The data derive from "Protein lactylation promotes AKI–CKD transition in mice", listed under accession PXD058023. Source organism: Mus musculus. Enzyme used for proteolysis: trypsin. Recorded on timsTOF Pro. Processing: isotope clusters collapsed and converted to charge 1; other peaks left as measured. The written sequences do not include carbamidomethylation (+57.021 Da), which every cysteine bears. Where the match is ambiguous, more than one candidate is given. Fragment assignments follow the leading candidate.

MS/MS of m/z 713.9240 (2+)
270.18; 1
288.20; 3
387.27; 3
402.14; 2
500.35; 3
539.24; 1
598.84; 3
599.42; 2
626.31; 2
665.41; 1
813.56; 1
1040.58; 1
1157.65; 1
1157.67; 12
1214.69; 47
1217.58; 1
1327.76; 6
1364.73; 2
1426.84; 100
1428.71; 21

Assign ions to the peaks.
y2 +LR (288.20), y3 +V (387.27), y4 +L (500.35), y5 +V (599.42), y6 +K(+86.04) (813.56), y9 +PSC (1157.67), y10 +G (1214.69), y11 +L (1327.76), b3 +VLG (270.18), b9 (1040.58), y10-H2O++ (598.84), p (1426.84), int. GPSC (402.14)

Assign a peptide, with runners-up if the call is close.
VLGPSCK(+86.04)VLVLR, fairly confident

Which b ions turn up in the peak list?
b3 and b9.